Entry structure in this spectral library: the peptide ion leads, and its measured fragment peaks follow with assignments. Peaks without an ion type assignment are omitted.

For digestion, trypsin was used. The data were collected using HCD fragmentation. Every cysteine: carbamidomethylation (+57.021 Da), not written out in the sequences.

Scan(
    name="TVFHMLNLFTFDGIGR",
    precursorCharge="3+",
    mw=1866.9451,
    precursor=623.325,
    mz=np.array([143.118,158.093,171.113,173.129,175.119,200.140,201.124,215.114,221.128,228.135,231.113,232.142,249.123,263.102,269.108,285.134,320.125,359.174,402.247,416.176,457.258,485.254,496.236,517.273,588.296,598.279,616.289,664.342,711.367,729.370,765.389,815.420,825.406,843.419,894.441,912.462,938.497,956.504]),
    y=np.array([8,8,6,34,28,7,13,9,21,7,5,10,10,6,7,19,5,5,100,15,9,29,6,60,8,5,18,60,8,17,79,6,5,52,11,21,6,31]),
    label=["int(GI-CO)","y(1)-NH3","int(GI)","a(2)","y(1)","int(LN-CO)","b(2)","y(2)-NH3","int(FT-CO)","int(LN)","int(FT-H2O)","y(2)","int(FT)","int(FD)","int(HM)","int(FH)","int(FDG)","int(MLN)","y(4)","int(FHM)","a(4)","b(4)","int(HMLN)","y(5)","a(5)","b(5)-H2O","b(5)","y(6)","b(6)-H2O","b(6)","y(7)","a(7)","b(7)-H2O","b(7)","y(8)-H2O","y(8)","b(8)-H2O","b(8)"]
)
Confidence: confident, 99%

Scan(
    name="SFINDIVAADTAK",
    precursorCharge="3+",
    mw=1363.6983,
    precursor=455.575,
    mz=np.array([115.087,120.081,129.102,130.086,143.082,143.118,147.113,171.113,199.071,200.140,201.124,207.113,217.081,218.150,228.134,230.077,235.108,258.108,270.109,288.119,319.198,343.161,348.192,359.156,434.226,505.262,559.246,560.236,576.299,577.268,675.368]),
    y=np.array([9,37,41,23,12,13,42,14,9,14,23,99,9,27,23,17,59,11,15,10,32,56,17,15,23,45,7,7,100,26,52]),
    label=["int(AA-CO)","imm F","y(1)-H2O","y(1)-NH3","int(AA)","int(VA-CO)","y(1)","int(VA)","int(DT-H2O)","y(2)-H2O","y(2)-NH3","a(2)","int(DT)","y(2)","int(IN)","int(ND)","b(2)","int(AAD)","int(ADT-H2O)","int(ADT)","y(3)","int(IND)","b(3)","int(AADT)","y(4)","y(5)","b(5)-H2O","b(5)-NH3","y(6)","b(5)","y(7)"]
)
Confidence: confident, 99%

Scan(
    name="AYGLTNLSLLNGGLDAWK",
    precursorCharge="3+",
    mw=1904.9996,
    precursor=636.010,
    mz=np.array([136.076,143.118,147.113,159.092,171.113,173.129,183.114,187.144,197.129,200.140,201.124,207.113,215.140,216.099,228.135,229.119,235.109,292.130,329.183,333.193,343.162,404.229,519.256,620.305,632.348,689.361,746.382,802.420,843.400,860.423,956.481,973.507,1173.623]),
    y=np.array([100,14,34,36,13,19,19,18,16,18,28,63,24,13,26,15,28,33,14,21,12,21,28,13,12,23,47,25,13,54,11,25,15]),
    label=["imm Y","int(GL-CO)","y(1)","imm W","int(GL)","int(LS-CO)","int(LS-H2O)","int(LT-CO)","int(LT-H2O)","int(NL-CO)","int(LS)","a(2)","int(LT)","int(TN)","int(NL)","int(LD)","b(2)","b(3)","int(LTN)","y(2)","int(GGLD)","y(3)","y(4)","b(6)","y(5)","y(6)","y(7)","b(8)-H2O","y(8)-NH3","y(8)","y(9)-NH3","y(9)","y(11)"]
)
Confidence: confident, 99%

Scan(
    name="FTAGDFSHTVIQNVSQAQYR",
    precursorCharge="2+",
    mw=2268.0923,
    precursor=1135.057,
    mz=np.array([175.119,216.099,230.114,302.153,326.146,537.284,752.374,763.393,851.445,863.369,964.412,965.477,1010.984,1045.479,1063.480,1093.544,1126.049,1126.540,1176.569,1206.611,1304.611,1305.699,1406.741,1517.749,1543.789]),
    y=np.array([34,15,13,12,16,19,35,16,18,23,21,58,16,19,22,46,39,70,22,100,15,55,68,18,23]),
    label=["y(1)","int(SQ)","int(TAG)","b(3)-H2O","int(SHT)","y(4)","y(6)","y(13)-H2O++","y(7)","b(8)","b(9)","y(8)","y(18)++","b(10)-H2O","b(10)","y(9)","p-H2O++","p-NH3++","b(11)","y(10)","b(12)","y(11)","y(12)","b(14)","y(13)"]
)
Confidence: confident, 99%

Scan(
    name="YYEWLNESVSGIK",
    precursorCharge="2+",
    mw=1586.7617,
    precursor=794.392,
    mz=np.array([129.102,130.087,136.076,143.118,147.113,159.092,171.113,228.134,244.093,260.198,265.119,288.134,293.113,298.119,299.139,316.129,317.218,327.134,404.251,428.183,456.177,479.194,503.322,590.351,592.279,719.392,755.347,816.415,833.438,946.521,1132.603,1243.638,1261.648]),
    y=np.array([6,7,100,4,13,17,5,4,5,4,6,6,10,4,91,6,8,35,23,3,17,5,7,14,3,12,3,6,39,31,20,4,19]),
    label=["y(1)-H2O","y(1)-NH3","imm Y","int(GI-CO)","y(1)","imm W","int(GI)","int(LN)","int(NE)","y(2)","int(YE-CO)","int(EW-CO)","int(YE)","int(EW-H2O)","a(2)","int(EW)","y(3)","b(2)","y(4)","a(3)","b(3)","int(YEW)","y(5)","y(6)","int(YEWL)","y(7)","b(5)","y(8)-NH3","y(8)","y(9)","y(10)","y(11)-H2O","y(11)"]
)
Confidence: confident, 99%